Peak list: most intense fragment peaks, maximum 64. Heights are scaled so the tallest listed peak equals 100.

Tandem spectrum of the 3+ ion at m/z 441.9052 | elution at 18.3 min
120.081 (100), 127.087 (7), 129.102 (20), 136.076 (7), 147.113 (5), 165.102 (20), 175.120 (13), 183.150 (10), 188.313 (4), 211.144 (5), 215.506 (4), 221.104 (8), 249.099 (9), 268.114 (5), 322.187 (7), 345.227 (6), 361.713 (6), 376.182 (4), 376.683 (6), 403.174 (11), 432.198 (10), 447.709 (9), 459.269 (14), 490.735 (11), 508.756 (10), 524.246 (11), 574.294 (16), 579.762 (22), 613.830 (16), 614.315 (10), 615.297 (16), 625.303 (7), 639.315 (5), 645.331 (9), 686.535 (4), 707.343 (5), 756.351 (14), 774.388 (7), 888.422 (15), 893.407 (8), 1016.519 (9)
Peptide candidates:
- PPIKNEADNGLR 99%
Mods: none | Calculated mass: 1322.6943 Da | Precursor mass error: -0.4 ppm | Explained intensity: 22% | Cleavages seen: 8 of 11 | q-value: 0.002 | From protein: Peptidyl-prolyl cis-trans isomerase A (ppiA, P0AFL5) | Protein positions: 95-106 | Taxon: Escherichia coli | Precursor neutral mass: 1322.694 Da | Cleavage: one end was not made by the enzyme | Order not shown by the fragments: P2-I3, N5-E6, G10-L11
Assignments:
* 175.120 = y1
* 345.227 = y3
* 459.269 = y4
* 508.756 = y9^2+
* 574.294 = y5
* 613.830 = y11^2+
* 645.331 = y6
* 888.422 = y8
* 1016.519 = y9

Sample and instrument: The study covers Escherichia coli and Saccharomyces cerevisiae. Sample details: material: recombinant Trx-Pol32 RBM (aa 248-264) fusion protein expressed in E. coli; treatment: in vitro kinase reaction with TAP-tagged Cka2. Enzyme: trypsin. Instrument used: Orbitrap Exploris 480. Fragmentation used: HCD.